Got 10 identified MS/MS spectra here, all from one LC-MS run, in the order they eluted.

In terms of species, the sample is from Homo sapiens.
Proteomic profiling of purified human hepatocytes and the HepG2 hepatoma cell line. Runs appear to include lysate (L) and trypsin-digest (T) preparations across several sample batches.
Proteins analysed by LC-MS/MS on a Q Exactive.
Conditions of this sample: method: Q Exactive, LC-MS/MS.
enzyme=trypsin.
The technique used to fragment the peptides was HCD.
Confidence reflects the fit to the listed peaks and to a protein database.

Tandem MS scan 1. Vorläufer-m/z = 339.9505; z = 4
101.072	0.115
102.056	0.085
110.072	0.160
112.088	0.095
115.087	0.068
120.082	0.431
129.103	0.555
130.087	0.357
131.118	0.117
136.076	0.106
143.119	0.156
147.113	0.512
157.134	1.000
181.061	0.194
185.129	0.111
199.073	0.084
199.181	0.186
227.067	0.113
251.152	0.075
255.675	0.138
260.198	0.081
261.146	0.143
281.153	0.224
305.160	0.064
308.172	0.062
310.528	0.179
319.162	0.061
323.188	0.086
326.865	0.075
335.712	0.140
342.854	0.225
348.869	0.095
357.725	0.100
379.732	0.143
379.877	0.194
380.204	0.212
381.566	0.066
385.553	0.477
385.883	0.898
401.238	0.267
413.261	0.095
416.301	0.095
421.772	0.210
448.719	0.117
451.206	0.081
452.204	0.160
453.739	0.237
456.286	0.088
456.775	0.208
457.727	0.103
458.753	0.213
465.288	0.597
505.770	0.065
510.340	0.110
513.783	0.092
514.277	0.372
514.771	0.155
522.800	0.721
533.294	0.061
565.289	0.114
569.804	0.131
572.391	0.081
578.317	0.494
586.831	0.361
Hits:
1. ALQDSNRGVRLK: 0.99
Annotated peaks:
ion	m/z
y1	147.113
y2	260.198
y3	416.301
y5	572.391
y7^2+	421.772
y8^2+	465.288
y8^3+	310.528
y9^2+	522.800
y9^3+	348.869
y10^2+	586.831
b2	185.129
y1-H2O	129.103
y1-NH3	130.087
y7-NH3^2+	413.261
y8-H2O^2+	456.286
y8-NH3^2+	456.775
y10-NH3^2+	578.317
a2	157.134
imm Q	101.072
imm R-NH3	112.088

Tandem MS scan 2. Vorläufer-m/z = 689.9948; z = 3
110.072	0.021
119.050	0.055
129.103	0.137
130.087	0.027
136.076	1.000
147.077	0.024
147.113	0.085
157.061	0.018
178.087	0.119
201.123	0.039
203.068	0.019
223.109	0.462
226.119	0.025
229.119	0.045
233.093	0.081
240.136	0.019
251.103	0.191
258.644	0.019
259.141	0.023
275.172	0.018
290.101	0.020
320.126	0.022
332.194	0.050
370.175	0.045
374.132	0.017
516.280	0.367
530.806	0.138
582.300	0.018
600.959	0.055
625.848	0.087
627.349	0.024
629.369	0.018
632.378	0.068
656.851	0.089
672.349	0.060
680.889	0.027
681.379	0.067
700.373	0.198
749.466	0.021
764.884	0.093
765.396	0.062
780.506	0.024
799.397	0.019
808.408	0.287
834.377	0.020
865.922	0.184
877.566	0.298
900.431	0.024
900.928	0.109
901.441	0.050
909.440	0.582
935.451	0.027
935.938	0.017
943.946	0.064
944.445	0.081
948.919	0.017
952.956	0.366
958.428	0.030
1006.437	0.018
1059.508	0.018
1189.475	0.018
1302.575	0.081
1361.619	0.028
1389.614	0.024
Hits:
1. YSSDSESPRGTGSGALPSGQK: 0.99
Annotated peaks:
ion	m/z
y1	147.113
y2	275.172
y3	332.194
y5	516.280
y5^2+	258.644
y6	629.369
y14^2+	656.851
y15^2+	700.373
y16^2+	764.884
y17^2+	808.408
y18^2+	865.922
y19^2+	909.440
y20^2+	952.956
b2	251.103
y1-H2O	129.103
y1-NH3	130.087
y17-H2O^2+	799.397
y19-H2O^2+	900.431
y19-NH3^2+	900.928
y20-H2O^2+	943.946
y20-NH3^2+	944.445
b2-H2O	233.093
b3-H2O	320.126
a2	223.109
internal-SD	203.068
internal-SSD	290.101
internal-PSGQ	370.175
imm Y	136.076

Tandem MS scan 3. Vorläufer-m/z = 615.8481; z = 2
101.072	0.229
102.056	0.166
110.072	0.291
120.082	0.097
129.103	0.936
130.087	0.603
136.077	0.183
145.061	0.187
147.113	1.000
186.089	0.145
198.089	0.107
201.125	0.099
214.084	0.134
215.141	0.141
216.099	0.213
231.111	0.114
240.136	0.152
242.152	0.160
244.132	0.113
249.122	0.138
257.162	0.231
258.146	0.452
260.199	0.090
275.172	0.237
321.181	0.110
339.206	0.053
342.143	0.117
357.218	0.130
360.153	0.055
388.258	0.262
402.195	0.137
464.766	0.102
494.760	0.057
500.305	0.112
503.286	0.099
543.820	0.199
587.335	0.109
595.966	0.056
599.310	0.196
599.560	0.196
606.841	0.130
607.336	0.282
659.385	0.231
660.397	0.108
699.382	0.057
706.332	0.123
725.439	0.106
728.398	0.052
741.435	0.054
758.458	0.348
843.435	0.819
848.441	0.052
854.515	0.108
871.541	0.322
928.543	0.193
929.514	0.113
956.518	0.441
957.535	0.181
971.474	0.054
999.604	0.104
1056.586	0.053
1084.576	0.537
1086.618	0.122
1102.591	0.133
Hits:
1. GSSQLVRDIQK: 0.99
Annotated peaks:
ion	m/z
y1	147.113
y2	275.172
y3	388.258
y4	503.286
y5	659.385
y6	758.458
y7	871.541
y8	999.604
y8^2+	500.305
y9	1086.618
y9^2+	543.820
y10^2+	587.335
b2	145.061
b4	360.153
b7	728.398
b8	843.435
b9	956.518
b10	1084.576
y1-H2O	129.103
y1-NH3	130.087
y2-H2O	257.162
y2-NH3	258.146
y6-NH3	741.435
y7-NH3	854.515
b3-H2O	214.084
b4-H2O	342.143
a10	1056.586
parent-H2O^2+	606.841
parent-NH3^2+	607.336
internal-SQ-H2O	198.089
internal-SQ	216.099
internal-QL	242.152
imm Q	101.072

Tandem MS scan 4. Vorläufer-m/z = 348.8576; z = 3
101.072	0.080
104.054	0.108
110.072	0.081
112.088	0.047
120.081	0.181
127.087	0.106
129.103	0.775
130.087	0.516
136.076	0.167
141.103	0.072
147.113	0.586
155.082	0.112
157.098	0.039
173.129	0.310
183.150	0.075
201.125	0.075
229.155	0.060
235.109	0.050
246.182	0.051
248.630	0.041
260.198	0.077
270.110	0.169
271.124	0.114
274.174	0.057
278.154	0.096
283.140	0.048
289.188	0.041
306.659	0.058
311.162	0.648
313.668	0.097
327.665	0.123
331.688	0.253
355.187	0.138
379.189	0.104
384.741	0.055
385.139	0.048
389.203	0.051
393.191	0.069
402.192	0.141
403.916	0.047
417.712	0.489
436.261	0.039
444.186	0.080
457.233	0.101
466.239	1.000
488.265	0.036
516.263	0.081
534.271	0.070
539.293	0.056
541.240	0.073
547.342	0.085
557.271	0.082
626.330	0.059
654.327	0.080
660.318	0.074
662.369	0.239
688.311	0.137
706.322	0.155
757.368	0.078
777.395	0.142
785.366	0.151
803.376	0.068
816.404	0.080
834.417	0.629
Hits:
1. LPGDDRLMK: 0.99
Annotated peaks:
ion	m/z
y1	147.113
y2	278.154
y4	547.342
y4^2+	274.174
y5	662.369
y5^2+	331.688
y6	777.395
y6^2+	389.203
y7	834.417
y7^2+	417.712
y8^2+	466.239
y8^3+	311.162
b6	654.327
b6^2+	327.665
y1-H2O	129.103
y1-NH3	130.087
y7-H2O	816.404
y8-H2O^2+	457.233
a2	183.150
a6	626.330
internal-PG-CO	127.087
internal-PG	155.082
internal-PGD	270.110
internal-PGDD	385.139
internal-GDDR	444.186
internal-DRLM	516.263
internal-PGDDR	541.240
imm M	104.054
imm R-NH3	112.088

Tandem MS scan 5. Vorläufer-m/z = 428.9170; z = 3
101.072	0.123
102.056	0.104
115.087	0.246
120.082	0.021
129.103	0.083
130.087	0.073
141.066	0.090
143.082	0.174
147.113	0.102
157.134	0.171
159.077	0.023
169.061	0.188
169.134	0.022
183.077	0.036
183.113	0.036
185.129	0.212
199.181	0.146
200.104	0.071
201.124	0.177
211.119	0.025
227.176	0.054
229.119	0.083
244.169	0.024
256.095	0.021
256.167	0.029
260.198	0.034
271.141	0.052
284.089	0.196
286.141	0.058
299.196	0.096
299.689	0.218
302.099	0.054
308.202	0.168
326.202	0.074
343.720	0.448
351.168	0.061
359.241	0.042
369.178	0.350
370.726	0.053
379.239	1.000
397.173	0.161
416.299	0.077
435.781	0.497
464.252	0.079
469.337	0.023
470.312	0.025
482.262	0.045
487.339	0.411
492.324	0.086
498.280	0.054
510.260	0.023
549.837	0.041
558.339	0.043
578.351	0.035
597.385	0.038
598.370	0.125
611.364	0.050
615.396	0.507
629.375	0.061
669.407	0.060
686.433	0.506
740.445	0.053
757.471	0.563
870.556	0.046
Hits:
1. EGDLIAAQARLK: 0.99
Annotated peaks:
ion	m/z
y1	147.113
y2	260.198
y3	416.299
y4	487.339
y4^2+	244.169
y5	615.396
y5^2+	308.202
y6	686.433
y6^2+	343.720
y7	757.471
y7^2+	379.239
y8	870.556
y8^2+	435.781
y9^2+	492.324
y10^2+	549.837
y11^2+	578.351
b3	302.099
y1-H2O	129.103
y1-NH3	130.087
y4-NH3	470.312
y5-NH3	598.370
y5-NH3^2+	299.689
y6-NH3	669.407
y7-NH3	740.445
y7-NH3^2+	370.726
b2-H2O	169.061
b3-H2O	284.089
b4-H2O	397.173
b5-H2O	510.260
a1	102.056
a2	159.077
internal-AA-CO	115.087
internal-AA	143.082
internal-IA-CO	157.134
internal-IA	185.129
internal-LI-CO	199.181
internal-AQ	200.104
internal-DL-CO	201.124
internal-LI	227.176
internal-DL	229.119
internal-IAA	256.167
internal-AAQ	271.141
internal-GDL	286.141
imm Q	101.072

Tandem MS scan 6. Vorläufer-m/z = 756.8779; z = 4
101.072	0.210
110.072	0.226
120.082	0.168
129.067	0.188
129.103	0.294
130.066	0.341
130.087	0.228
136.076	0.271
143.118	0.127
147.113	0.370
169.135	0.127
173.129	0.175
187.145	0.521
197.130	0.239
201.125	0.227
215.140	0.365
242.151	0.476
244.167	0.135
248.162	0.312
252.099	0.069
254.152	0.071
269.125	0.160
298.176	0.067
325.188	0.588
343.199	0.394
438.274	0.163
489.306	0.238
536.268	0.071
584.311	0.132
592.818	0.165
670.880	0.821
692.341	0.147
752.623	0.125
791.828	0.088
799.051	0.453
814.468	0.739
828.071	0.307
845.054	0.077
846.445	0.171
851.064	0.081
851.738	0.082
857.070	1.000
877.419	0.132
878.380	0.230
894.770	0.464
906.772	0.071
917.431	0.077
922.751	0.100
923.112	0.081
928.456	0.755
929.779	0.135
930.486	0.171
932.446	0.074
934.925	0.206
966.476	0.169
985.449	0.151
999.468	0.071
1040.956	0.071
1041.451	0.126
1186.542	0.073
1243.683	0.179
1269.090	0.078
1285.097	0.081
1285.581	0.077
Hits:
1. GALTLSSPEVRFHMDSETHDPIDLQTK: 0.90
Annotated peaks:
ion	m/z
y1	147.113
y2	248.162
y4	489.306
y7	814.468
y10^2+	584.311
y12^2+	692.341
y20^3+	799.051
y21^3+	828.071
y22^2+	1285.097
y22^3+	857.070
y23^3+	894.770
y24^3+	928.456
b2	129.067
b3	242.151
b4	343.199
y1-H2O	129.103
y1-NH3	130.087
b4-H2O	325.188
b5-H2O	438.274
a2	101.072
parent-NH3^4+	752.623
internal-LS-CO	173.129
internal-LT-CO	187.145
internal-LT-H2O	197.130
internal-LS	201.125
internal-LT	215.140
imm H	110.072
imm F	120.082

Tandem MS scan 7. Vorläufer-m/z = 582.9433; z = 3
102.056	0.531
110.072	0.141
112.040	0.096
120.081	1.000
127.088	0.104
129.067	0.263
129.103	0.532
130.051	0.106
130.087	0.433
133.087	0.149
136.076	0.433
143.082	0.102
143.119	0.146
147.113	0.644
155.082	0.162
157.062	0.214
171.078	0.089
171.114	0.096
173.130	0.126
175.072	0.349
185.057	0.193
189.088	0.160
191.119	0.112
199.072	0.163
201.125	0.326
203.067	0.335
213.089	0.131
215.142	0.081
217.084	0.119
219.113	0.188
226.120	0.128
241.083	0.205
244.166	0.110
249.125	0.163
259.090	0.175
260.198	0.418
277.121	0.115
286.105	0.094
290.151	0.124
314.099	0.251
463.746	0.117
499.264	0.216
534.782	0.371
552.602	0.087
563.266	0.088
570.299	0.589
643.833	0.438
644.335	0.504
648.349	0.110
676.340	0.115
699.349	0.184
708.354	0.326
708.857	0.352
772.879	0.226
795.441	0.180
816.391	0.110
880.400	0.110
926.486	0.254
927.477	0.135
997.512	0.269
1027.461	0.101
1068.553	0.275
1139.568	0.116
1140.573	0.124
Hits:
1. N[Deamidated]SEEFAAAMSRYELK: 0.99
Annotated peaks:
ion	m/z
y1	147.113
y2	260.198
y6	795.441
y7	926.486
y7^2+	463.746
y8	997.512
y8^2+	499.264
y9	1068.553
y9^2+	534.782
y10^2+	570.299
y11^2+	643.833
y12^2+	708.354
y13^2+	772.879
y14^2+	816.391
b2	203.067
y1-H2O	129.103
y1-NH3	130.087
y12-H2O^2+	699.349
b2-H2O	185.057
b3-H2O	314.099
a2	175.072
internal-AA	143.082
internal-SE-CO	189.088
internal-FA-CO	191.119
internal-SE-H2O	199.072
internal-SE	217.084
internal-FA	219.113
internal-EF-CO	249.125
internal-EF	277.121
internal-FAA	290.151
imm E	102.056
imm F	120.081
imm Y	136.076
y11^2+ 13C	644.335
y12^2+ 13C	708.857

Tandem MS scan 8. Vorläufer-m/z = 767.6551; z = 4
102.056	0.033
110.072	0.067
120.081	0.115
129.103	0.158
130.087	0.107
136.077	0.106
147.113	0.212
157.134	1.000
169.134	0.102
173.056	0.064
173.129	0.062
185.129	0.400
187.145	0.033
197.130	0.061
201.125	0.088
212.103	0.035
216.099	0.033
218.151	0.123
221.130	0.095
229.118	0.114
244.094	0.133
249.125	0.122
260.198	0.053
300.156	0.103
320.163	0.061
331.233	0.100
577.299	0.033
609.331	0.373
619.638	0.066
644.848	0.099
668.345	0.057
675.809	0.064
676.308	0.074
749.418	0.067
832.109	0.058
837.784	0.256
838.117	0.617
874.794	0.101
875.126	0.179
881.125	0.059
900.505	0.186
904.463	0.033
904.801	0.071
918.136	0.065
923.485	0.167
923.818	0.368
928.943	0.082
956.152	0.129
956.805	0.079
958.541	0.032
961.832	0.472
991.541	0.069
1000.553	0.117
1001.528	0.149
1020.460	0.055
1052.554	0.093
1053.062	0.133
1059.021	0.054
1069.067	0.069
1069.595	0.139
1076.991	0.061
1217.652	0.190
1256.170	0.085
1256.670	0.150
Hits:
1. ALN[Deamidated]GAEPNYHSLPSARTDEQALLSSILAK: 0.85
Annotated peaks:
ion	m/z
y1	147.113
y2	218.151
y3	331.233
y17^2+	900.505
y19^2+	1000.553
y20^2+	1069.067
y23^2+	1256.170
y23^3+	837.784
y25^3+	904.463
y26^3+	923.485
y27^3+	961.832
b2	185.129
b3	300.156
b20^2+	1076.991
y1-H2O	129.103
y1-NH3	130.087
y2-NH3	201.125
y19-H2O^2+	991.541
a2	157.134
internal-N[Deamidated]G	173.056
internal-PN	212.103
internal-LN[Deamidated]	229.118
internal-N[Deamidated]GA	244.094
imm E	102.056
imm H	110.072
imm Y	136.077
y23^3+ 13C	838.117
y25^3+ 13C	904.801
y26^3+ 13C	923.818
y23^2+ 13C	1256.670

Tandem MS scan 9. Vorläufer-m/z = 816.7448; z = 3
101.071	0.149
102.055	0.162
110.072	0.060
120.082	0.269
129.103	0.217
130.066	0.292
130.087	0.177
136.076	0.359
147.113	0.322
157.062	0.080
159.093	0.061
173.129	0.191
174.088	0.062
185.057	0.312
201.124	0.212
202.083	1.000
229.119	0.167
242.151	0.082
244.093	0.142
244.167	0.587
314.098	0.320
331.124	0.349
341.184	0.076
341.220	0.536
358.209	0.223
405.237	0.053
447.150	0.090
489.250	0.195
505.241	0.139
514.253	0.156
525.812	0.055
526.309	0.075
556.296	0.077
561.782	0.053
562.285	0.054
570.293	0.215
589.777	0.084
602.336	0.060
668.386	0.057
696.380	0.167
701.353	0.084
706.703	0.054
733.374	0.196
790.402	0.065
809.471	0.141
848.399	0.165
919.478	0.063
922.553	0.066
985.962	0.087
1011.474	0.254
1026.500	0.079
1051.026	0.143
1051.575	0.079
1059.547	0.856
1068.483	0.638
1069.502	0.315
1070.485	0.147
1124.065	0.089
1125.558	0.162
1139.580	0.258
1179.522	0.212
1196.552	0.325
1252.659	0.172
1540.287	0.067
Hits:
1. SNEPSVRQQLLQGYDMLMNPK: 0.99
Annotated peaks:
ion	m/z
y1	147.113
y2	244.167
y3	358.209
y4	489.250
y5	602.336
y6	733.374
y7	848.399
y8	1011.474
y9	1068.483
y10	1196.552
y18^2+	1059.547
y18^3+	706.703
y19^2+	1124.065
b2	202.083
b3	331.124
b9	1026.500
b10	1139.580
b10^2+	570.293
b11	1252.659
y1-H2O	129.103
y1-NH3	130.087
y3-NH3	341.184
y10-NH3	1179.522
y10-H2O^2+	589.777
y18-NH3^2+	1051.026
b2-NH3	185.057
b3-NH3	314.098
b9-NH3^2+	505.241
b10-NH3^2+	561.782
a2	174.088
internal-QL	242.151
internal-NE	244.093
internal-RQQL	526.309
internal-PSVRQQ	696.380
imm Q	101.071
imm E	102.055
imm Y	136.076
b10-NH3^2+ 13C	562.285

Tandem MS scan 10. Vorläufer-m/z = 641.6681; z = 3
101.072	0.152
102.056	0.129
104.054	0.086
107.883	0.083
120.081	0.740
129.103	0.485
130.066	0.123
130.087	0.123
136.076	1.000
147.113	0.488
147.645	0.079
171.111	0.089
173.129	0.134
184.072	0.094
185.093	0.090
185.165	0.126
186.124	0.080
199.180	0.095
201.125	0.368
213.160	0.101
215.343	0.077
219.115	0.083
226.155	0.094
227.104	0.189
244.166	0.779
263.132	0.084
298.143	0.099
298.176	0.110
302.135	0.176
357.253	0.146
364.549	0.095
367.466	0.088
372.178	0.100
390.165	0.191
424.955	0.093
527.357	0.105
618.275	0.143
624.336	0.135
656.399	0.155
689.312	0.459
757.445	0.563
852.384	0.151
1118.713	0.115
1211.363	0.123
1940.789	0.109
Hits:
1. PEYLDAYNSLTEAVLPK: 0.99
Annotated peaks:
ion	m/z
y1	147.113
y2	244.166
y3	357.253
y5	527.357
y6	656.399
y7	757.445
b2	227.104
b3	390.165
b5	618.275
b6	689.312
b7	852.384
y1-H2O	129.103
y1-NH3	130.087
y2-H2O	226.155
internal-SL-CO	173.129
internal-VL-CO	185.165
internal-SL	201.125
internal-VL	213.160
internal-TEA	302.135
imm E	102.056
imm Y	136.076